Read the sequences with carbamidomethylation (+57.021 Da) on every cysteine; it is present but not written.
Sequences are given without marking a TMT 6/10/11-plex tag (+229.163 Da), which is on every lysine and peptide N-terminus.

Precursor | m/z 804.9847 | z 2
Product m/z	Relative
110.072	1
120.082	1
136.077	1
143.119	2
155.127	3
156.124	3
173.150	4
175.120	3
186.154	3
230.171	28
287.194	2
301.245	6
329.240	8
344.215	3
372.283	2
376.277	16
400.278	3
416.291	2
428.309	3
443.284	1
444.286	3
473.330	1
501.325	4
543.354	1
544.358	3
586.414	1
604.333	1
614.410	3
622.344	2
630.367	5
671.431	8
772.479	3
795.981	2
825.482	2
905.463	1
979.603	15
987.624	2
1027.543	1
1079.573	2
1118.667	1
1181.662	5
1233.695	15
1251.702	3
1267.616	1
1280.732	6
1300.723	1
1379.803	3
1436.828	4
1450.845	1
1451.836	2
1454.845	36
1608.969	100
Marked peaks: parent at 1608.969 | cleaved tag at 230.171 | y1 at 376.277 | y4 at 979.603 | b7 at 1233.695 | b1 at 329.240 | a1 at 301.245 | y7 at 1280.732 | b4 at 630.367 | y6 at 1181.662 | b2 at 428.309 | parent-H2O^2 at 795.981 | y3 at 622.344 | b5 at 987.624 | b6 at 1118.667 | y3-H2O at 604.333
Proposed peptide: VVSDKMDK
ID confidence: 99%
Competing matches: -
Mods: only the fixed ones; Molecular formula: C62[13C]12H128N13[15N]3O20S; Error: +1.4 ppm; Intensity explained: 64%; Bond coverage: 6 of 7; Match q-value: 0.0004; Taxon: Cupriavidus necator; Order not fixed by the main ion series: S3-D4

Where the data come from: The sample analysed here came from Cupriavidus necator H16. Sample conditions: strain: H16; material: cells. The digest was prepared with trypsin. MS instrument: Q Exactive. Processing: isotope clusters collapsed and converted to charge 1; other peaks left as measured.